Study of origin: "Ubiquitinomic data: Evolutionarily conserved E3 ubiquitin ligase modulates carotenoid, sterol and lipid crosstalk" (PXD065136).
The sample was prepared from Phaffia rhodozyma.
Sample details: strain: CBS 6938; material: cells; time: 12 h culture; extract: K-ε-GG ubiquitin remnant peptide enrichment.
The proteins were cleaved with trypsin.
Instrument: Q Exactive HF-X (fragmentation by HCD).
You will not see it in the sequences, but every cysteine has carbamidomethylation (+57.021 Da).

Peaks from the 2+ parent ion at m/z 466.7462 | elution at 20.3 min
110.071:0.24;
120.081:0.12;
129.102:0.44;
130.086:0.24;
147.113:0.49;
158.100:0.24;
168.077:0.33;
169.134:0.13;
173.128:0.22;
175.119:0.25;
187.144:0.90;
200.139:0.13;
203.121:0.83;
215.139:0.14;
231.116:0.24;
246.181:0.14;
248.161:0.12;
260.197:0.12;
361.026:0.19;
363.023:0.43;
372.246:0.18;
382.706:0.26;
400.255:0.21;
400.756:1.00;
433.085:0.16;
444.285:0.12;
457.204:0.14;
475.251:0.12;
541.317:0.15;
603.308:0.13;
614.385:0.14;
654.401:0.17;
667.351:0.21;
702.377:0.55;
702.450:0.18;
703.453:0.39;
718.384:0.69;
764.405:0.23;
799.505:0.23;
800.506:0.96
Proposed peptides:
1. MVVQNDVK (prob. 99%)
Error: -2.0 ppm
Matched intensity: 27%
Protein: Histidine biosynthesis trifunctional protein (A0A0F7SME1)
Residues: 647-654
Taxon: Phaffia rhodozyma
Precursor neutral mass: 931.478 Da
Marked peaks:
mz,ion
147.113,y1
246.181,y2
475.251,y4
603.308,y5
702.377,y6
231.116,b2
129.102,y1-H2O
130.086,y1-NH3
203.121,a2
457.204,int. VQND